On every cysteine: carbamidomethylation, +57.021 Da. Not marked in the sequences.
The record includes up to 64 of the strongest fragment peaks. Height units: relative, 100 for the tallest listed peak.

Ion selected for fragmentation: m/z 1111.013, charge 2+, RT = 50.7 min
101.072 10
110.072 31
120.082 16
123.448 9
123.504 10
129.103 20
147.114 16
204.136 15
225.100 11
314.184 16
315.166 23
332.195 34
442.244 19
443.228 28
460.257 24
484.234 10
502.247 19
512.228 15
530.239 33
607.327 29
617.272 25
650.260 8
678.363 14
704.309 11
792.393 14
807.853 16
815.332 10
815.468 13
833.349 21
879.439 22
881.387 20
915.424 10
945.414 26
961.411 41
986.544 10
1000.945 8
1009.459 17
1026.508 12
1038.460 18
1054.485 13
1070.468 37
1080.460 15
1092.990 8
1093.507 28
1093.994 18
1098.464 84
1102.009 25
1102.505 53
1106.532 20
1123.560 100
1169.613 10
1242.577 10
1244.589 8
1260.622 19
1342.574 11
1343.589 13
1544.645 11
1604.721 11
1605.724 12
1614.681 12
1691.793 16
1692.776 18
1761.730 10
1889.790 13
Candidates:
* FGTSHSSEQHPFSNAFQQGK (high, 99%)
Formula: C97H137N29O32
Share of listed intensity explained: 80%
Cleavages seen: 15 of 19
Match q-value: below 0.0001
From protein: Dihydroorotate dehydrogenase (quinone), mitochondrial (URA9, Q874I4)
Protein's organism: Candida albicans
Precursor neutral mass: 2220.011 Da
Order taken from the database: F1-H5
Peak labels: 147.11 is y1 | 204.14 is y2 | 332.20 is y3 | 460.26 is y4 | 607.33 is y5 | 678.36 is y6 | 792.39 is y7 | 879.44 is y8 | 1026.51 is y9 | 1123.56 is y10 | 1260.62 is y11 | 1691.79 is y15 | 530.24 is b5 | 617.27 is b6 | 704.31 is b7 | 833.35 is b8 | 961.41 is b9 | 1098.46 is b10 | 1342.57 is b12 | 1614.68 is b15 | 807.85 is b15^2+ | 881.39 is b16^2+ | 945.41 is b17^2+ | 1009.46 is b18^2+ | 129.10 is y1-H2O | 314.18 is y3-H2O | 315.17 is y3-NH3 | 442.24 is y4-H2O | 443.23 is y4-NH3 | 1106.53 is y10-NH3 | 512.23 is b5-H2O | 815.33 is b8-H2O | 1080.46 is b10-H2O | 1000.95 is b18-NH3^2+ | 502.25 is a5 | 1070.47 is a10 | 1102.01 is prec-H2O^2+ | 1102.51 is prec-NH3^2+ | 225.10 is int(SH) | 101.07 is imm(Q) | 110.07 is imm(H) | 120.08 is imm(F) | 1343.59 is b12 M+1

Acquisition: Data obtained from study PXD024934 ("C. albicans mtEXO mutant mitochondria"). The sample was taken from Candida albicans. The sample: material: isolated mitochondria; extract: FASP trypsin digest. The peptides come from proteins digested with trypsin. Instrument: LTQ Orbitrap Elite, HCD.